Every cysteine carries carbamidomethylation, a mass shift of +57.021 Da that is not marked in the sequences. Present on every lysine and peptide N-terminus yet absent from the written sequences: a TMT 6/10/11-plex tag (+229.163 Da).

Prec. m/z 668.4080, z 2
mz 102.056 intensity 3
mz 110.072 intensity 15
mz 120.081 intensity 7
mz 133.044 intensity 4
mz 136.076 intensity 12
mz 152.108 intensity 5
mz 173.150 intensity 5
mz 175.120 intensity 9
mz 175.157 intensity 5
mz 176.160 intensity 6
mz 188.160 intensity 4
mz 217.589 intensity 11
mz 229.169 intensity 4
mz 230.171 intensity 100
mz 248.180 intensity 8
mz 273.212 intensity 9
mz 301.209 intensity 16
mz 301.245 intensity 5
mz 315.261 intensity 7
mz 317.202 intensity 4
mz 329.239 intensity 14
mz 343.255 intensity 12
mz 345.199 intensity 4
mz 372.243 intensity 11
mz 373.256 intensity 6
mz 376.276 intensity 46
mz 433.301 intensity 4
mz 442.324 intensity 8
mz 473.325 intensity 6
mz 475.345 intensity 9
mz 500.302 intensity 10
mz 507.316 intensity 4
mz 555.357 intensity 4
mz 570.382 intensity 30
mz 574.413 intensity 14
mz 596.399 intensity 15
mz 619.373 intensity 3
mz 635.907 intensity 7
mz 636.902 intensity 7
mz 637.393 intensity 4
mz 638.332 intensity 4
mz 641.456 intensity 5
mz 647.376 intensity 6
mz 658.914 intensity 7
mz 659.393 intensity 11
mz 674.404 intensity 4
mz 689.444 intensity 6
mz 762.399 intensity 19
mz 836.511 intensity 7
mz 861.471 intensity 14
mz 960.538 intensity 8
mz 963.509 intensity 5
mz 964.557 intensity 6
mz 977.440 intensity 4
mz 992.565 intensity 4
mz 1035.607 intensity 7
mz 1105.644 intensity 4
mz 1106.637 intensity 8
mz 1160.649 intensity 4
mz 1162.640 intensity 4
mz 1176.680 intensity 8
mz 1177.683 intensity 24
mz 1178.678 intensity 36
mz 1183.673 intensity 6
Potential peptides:
* AAQFDVVK (prob. 99%)
Molecular formula: C56[13C]8H104N12[15N]2O16
Theoretical neutral mass: 1334.7964 Da
Intensity explained: 46%
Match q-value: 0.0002
Precursor neutral mass: 1334.801 Da
Peak annotations:
ion	m/z
tag ion	230.171
y1	376.276
b5	762.399
b1	301.209
y3	574.413
b6	861.471
prec-H2O++	659.393
b2	372.243
b3	500.302
y2	475.345
a1	273.212
b7	960.538
F immonium	120.081
y5	836.511
y7	1035.607
y4	689.444
y6	964.557
b4	647.376

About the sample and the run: The sample was sourced from Rattus norvegicus. Sample conditions: material: adenohypophysis; multiplexed conditions: negative control and GnRH (gonadorelin) treated. Proteolysis: trypsin. MS/MS on Q Exactive HF, fragmentation by HCD.